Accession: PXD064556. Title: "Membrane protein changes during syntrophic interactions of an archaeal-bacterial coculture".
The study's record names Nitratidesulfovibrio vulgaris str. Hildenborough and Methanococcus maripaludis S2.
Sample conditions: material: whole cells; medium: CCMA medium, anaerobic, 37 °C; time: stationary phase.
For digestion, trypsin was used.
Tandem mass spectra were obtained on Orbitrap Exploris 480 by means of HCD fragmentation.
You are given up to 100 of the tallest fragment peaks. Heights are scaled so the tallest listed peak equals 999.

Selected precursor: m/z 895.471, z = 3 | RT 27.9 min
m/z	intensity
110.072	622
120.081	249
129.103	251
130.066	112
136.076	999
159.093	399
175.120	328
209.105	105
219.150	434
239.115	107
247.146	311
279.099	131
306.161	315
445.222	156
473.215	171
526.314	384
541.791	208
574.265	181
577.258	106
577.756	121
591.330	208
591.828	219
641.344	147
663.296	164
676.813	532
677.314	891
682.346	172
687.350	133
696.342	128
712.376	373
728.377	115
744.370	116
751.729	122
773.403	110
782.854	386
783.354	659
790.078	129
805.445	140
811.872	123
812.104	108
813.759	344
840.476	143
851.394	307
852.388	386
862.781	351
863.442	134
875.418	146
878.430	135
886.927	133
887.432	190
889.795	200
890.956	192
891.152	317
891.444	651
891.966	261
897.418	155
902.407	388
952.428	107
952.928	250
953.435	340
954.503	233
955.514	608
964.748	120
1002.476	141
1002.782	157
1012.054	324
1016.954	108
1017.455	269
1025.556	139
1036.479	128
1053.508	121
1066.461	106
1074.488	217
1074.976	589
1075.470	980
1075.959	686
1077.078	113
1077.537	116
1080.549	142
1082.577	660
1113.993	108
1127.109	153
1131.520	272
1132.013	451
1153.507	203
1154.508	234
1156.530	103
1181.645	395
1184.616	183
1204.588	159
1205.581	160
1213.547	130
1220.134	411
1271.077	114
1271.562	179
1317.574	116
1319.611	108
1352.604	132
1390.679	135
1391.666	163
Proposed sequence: VFADTELKGDAGWIVGANKADTHLR (very high)
Monoisotopic mass: 2683.3718 Da
Share of listed intensity explained: 25%
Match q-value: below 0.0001
Protein: Proline--tRNA ligase (proS, Q72CD8)
Protein positions: 343-367
Observed mass: 2683.391 Da
Residues the ladder does not order: V1-F2, A3-E6, L7-K8, G9-G12, T22-L24
Ions assigned:
110.072  imm. H
120.081  imm. F
159.093  imm. W
175.120  y1
219.150  a2
247.146  b2
526.314  y4
541.791  y10++
591.330  y11++
591.828  y11++ 13C
641.344  y5
663.296  b6
712.376  y6
840.476  y7
889.795  precursor-NH3+++
890.956  y17++
954.503  y8
1025.556  y9
1082.577  y10
1181.645  y11
1204.588  b12
1205.581  b12 13C
1390.679  b13
Probably co-isolated: YTAHTLGMYDYLDETTHPDTREDVSTEEMR, charge 4, m/z 894.90; its peaks: y2 306.161, b4 473.215, b5 574.265, b6 687.350, b7 744.370, y7 851.394, b8 875.418, b10 1153.507